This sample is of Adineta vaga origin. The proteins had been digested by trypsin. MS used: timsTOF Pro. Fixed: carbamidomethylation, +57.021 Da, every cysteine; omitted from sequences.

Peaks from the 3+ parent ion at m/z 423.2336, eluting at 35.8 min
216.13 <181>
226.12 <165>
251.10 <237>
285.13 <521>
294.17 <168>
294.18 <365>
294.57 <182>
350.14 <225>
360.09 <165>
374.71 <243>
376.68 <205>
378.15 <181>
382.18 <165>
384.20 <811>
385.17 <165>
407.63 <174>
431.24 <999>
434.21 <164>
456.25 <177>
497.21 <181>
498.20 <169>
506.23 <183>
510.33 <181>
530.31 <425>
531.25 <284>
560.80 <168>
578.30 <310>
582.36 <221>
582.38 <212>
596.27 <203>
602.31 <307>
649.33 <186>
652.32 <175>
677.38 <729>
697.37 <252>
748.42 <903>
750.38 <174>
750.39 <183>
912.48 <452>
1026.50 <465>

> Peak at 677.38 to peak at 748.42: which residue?
The observed gap, 71.04, agrees with the residue mass of alanine (A), 71.04.

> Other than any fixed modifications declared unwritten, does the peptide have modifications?
No, none.

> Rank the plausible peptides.
LKDYAFVHFK
ID confidence: firm, 99%
Alternative assignments: none found

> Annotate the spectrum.
216.13 (y3++), 294.18 (y2), 350.14 (int(DYA)), 374.71 (y6++), 384.20 (int(FVH)), 431.24 (y3), 456.25 (y7++), 497.21 (int(DYAF)), 530.31 (y4), 677.38 (y5), 748.42 (y6), 1026.50 (y8)

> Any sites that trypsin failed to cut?
1 skipped, after K2.

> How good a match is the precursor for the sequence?
The mass error is +2.3 ppm, as the calculated m/z is 423.2326.